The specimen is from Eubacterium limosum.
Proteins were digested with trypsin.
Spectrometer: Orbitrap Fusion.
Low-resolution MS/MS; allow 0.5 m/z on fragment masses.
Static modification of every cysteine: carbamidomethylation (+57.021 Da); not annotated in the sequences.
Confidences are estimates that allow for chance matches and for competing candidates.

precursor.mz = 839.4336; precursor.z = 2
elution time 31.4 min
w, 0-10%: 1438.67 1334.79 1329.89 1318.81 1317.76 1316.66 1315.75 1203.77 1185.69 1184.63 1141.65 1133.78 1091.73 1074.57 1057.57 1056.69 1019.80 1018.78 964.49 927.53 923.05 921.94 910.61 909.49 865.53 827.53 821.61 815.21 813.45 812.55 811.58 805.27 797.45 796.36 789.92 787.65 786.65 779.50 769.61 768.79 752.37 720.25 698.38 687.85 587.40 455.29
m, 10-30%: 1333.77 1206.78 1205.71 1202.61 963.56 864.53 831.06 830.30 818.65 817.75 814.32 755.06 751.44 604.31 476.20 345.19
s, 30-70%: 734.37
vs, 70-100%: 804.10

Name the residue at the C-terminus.
It is lysine (K).

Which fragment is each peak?
345.19 y3 | 476.20 y4 | 604.31 y5 | 751.44 y6 | 864.53 y7 | 963.56 y8 | 1091.73 y9 | 1205.71 y10 | 1318.81 y11 | 814.32 b9 | 927.53 b10 | 1202.61 b12 | 1333.77 b13 | 734.37 y6-NH3 | 455.29 b6-H2O | 698.38 b8-NH3 | 796.36 b9-H2O | 797.45 b9-NH3 | 909.49 b10-H2O | 1056.69 b11-H2O | 1184.63 b12-H2O | 1315.75 b13-H2O | 1316.66 b13-NH3 | 830.30 prec-H2O++ | 752.37 y6 13C | 815.21 b9 13C | 865.53 y7 13C | 964.49 y8 13C | 1203.77 b12 13C | 1206.78 y10 13C | 1317.76 b13-NH3 13C | 1334.79 b13 13C

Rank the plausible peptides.
GSGSAINQVLFQMPTK
Assignment confidence: very high

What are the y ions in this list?
y3, y4, y5, y6, y7, y8, y9, y10 and y11.

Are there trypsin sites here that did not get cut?
None present.

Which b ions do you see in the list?
b9, b10, b12 and b13.